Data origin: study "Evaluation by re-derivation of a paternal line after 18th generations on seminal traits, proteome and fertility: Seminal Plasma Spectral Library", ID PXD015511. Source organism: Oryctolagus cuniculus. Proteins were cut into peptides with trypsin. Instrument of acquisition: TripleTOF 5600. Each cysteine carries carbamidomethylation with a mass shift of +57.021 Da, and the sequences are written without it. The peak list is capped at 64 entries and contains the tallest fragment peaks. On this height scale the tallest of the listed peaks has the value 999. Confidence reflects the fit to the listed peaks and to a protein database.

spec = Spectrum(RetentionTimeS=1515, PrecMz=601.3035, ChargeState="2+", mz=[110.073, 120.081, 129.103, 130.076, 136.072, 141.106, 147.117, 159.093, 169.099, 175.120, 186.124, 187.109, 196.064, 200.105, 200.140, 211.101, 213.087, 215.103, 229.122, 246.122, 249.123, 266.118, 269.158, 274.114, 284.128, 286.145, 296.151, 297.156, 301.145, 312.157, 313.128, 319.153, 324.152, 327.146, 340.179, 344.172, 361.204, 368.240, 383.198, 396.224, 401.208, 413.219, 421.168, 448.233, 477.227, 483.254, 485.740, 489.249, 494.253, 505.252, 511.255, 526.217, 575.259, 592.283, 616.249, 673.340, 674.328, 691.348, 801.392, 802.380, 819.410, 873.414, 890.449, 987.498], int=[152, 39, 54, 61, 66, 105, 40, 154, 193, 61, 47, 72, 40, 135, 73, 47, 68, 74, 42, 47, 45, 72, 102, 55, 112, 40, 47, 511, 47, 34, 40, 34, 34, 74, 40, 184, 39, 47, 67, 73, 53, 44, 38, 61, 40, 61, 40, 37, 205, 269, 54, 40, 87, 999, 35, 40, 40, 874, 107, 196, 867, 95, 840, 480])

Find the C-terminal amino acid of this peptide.
Arginine [R].

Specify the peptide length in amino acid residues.
Length: 11 residues.

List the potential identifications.
VDPAQVSGSWR
P(correct): 99%

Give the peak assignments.
592.283 (y5), 691.348 (y6), 819.410 (y7), 890.449 (y8), 297.156 (internal PAQ), 987.498 (y9), 505.252 (y4), 494.253 (y9(2+)), 802.380 (y7-NH3), 169.099 (internal PA), 344.172 (y2-NH3), 159.093 (imm. W), 200.105 (internal AQ), 801.392 (y7-H2O), 873.414 (y8-NH3), 575.259 (y5-NH3), 215.103 (b2), 396.224 (internal PAQV), 187.109 (a2), 213.087 (internal DP), 383.198 (b4), 175.120 (y1), 448.233 (y3), 483.254 (a5), 511.255 (b5), 401.208 (y7-H2O(2+)), 485.740 (y9-NH3(2+)), 673.340 (y6-H2O), 674.328 (y6-NH3), 361.204 (y2), 312.157 (b3)